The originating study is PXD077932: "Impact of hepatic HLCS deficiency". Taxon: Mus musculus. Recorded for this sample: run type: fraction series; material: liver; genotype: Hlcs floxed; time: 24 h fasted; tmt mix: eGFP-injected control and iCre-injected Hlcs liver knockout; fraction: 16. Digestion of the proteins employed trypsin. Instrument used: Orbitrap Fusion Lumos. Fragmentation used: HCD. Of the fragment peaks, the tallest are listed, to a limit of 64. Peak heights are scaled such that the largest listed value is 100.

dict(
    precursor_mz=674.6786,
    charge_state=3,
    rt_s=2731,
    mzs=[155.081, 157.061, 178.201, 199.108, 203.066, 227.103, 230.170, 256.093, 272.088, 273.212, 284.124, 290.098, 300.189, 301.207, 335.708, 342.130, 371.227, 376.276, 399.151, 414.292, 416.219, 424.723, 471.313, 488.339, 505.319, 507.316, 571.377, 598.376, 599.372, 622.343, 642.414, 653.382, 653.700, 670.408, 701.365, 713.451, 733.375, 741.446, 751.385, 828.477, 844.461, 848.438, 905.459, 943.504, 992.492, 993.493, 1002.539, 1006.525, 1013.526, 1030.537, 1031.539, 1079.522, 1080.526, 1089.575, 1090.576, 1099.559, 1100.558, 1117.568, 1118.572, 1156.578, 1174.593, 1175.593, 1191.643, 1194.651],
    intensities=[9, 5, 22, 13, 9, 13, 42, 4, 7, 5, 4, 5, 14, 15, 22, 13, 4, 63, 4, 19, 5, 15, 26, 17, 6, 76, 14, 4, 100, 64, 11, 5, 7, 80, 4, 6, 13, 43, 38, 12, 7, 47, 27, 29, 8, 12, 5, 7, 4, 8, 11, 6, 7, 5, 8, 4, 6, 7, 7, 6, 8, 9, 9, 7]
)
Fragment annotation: 376.276 = y1 +K(tmt) | 507.316 = y2 +M | 622.343 = y3 +D | 751.385 = y4 +E | 848.438 = y5 +P | 424.723 = y5++ | 905.459 = y6 +G | 992.492 = y7 +S | 1079.522 = y8 +S | 301.207 = b1 +(tmt)-A | 414.292 = b2 +L | 471.313 = b3 +G | 599.372 = b4 +Q | 670.408 = b5 +A | 741.446 = b6 +A | 828.477 = b7 +S | 943.504 = b8 +D | 1030.537 = b9 +S | 1117.568 = b10 +S | 1174.593 = b11 +G | 733.375 = y4-H2O | 653.382 = b5-NH3 | 1099.559 = b10-H2O | 1156.578 = b11-H2O | 273.212 = a1 | 571.377 = a4 | 642.414 = a5 | 713.451 = a6 | 1002.539 = a9 | 1089.575 = a10 | 155.081 = GP internal | 199.108 = PE-CO internal | 203.066 = SD internal | 227.103 = PE internal | 272.088 = SDS-H2O internal | 284.124 = GPE internal | 290.098 = SDS internal | 342.130 = PED internal | 399.151 = GPED internal | 230.170 = intact tag | 1080.526 = y8 13C | 1118.572 = b10 13C | 1175.593 = b11 13C
Proposed peptide: (tmt)-ALGQAASDSSGPEDMK(tmt) (confident, 99%)
Modifications: a TMT 6/10/11-plex tag on the N-terminus and a TMT 6/10/11-plex tag on K16
Elemental formula: C78[13C]8H142N20[15N]2O31S
Theoretical neutral mass: 2021.0141 Da
Species: Mus musculus
Order not shown by the fragments: none